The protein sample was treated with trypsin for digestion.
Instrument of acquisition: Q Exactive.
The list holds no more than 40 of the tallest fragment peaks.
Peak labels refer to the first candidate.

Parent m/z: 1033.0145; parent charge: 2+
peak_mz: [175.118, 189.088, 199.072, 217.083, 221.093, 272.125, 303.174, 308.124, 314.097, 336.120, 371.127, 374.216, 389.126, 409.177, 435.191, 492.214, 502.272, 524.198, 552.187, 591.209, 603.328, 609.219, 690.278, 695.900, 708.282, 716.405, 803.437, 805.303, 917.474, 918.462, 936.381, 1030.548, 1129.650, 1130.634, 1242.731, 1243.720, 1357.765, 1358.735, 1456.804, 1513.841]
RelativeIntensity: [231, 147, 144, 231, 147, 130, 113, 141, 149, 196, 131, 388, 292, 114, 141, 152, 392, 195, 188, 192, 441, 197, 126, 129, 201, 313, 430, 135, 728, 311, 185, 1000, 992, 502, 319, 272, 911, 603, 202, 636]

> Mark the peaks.
| m/z | ion |
|---|---|
| 175.118 | y1 |
| 189.088 | a2 |
| 199.072 | b2-H2O |
| 217.083 | b2 |
| 221.093 | int GY |
| 272.125 | int GVD |
| 303.174 | y2 |
| 314.097 | b3-H2O |
| 336.120 | int DGY |
| 371.127 | b4-H2O |
| 374.216 | y3 |
| 389.126 | b4 |
| 502.272 | y5 |
| 524.198 | a5 |
| 552.187 | b5 |
| 591.209 | b6-H2O |
| 603.328 | y6 |
| 609.219 | b6 |
| 690.278 | b7-H2O |
| 708.282 | b7 |
| 716.405 | y7 |
| 803.437 | y8 |
| 805.303 | b8-H2O |
| 917.474 | y9 |
| 936.381 | b9 |
| 1030.548 | y10 |
| 1129.650 | y11 |
| 1242.731 | y12 |
| 1357.765 | y13 |
| 1456.804 | y14 |
| 1513.841 | y15 |

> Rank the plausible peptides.
DTDGYGVDIVLNSLTGAAQR - 99%

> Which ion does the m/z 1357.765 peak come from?
m/z 1357.765 is y13: the last 13 residues (DIVLNSLTGAAQR), charge 1+.